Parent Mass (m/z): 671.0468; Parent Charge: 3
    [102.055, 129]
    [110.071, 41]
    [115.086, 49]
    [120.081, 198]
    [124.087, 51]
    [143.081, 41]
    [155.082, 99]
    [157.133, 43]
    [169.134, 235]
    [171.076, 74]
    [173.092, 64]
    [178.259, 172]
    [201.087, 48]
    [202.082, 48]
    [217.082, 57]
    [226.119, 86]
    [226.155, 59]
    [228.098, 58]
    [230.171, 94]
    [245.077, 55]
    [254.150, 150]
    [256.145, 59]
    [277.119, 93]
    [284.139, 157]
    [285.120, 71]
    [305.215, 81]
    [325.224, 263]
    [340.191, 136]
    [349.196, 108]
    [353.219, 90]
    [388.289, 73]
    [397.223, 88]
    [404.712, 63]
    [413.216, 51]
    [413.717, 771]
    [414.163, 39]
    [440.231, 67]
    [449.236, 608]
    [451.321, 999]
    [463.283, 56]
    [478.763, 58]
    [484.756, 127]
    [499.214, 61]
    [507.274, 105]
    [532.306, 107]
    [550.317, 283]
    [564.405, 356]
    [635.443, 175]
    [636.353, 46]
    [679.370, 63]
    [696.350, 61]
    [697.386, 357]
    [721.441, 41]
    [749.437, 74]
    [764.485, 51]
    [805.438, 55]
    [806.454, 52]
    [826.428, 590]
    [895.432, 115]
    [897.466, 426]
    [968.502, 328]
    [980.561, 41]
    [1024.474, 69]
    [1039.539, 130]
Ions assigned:
y1 451.321
y2 564.405
y3 635.443
y4 764.485
y6 980.561
b3 254.150
b4 353.219
b6 636.353
b7 749.437
b8 806.454
a3 226.155
a4 325.224
a7 721.441
internal PWL 397.223
immonium E 102.055
tag ion 305.215
Call: VGPVPWLGPQTDEAIK[+304.2071]
ID confidence: 0.99
Lower-ranked matches: nothing close
Precursor error: +3.7 ppm | Intensity explained: 28% | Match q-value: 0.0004 | Protein match: Ferrochelatase, mitochondrial (Fech, P22315) | Residues: 304-319 | Taxon: Mus musculus | Observed mass: 2010.119 Da | Order not fixed by the main ion series: V1-P3, P5-W6, P9-Q10, T11-D12

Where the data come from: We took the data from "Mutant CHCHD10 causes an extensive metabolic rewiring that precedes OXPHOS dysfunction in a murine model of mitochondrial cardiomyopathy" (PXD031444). This sample is of Mus musculus origin. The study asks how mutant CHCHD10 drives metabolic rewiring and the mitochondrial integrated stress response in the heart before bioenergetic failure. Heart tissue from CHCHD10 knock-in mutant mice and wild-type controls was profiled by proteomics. Sample conditions: material: heart. Digestion protease: trypsin. Tandem mass spectra were obtained on Orbitrap Fusion Lumos by means of HCD fragmentation.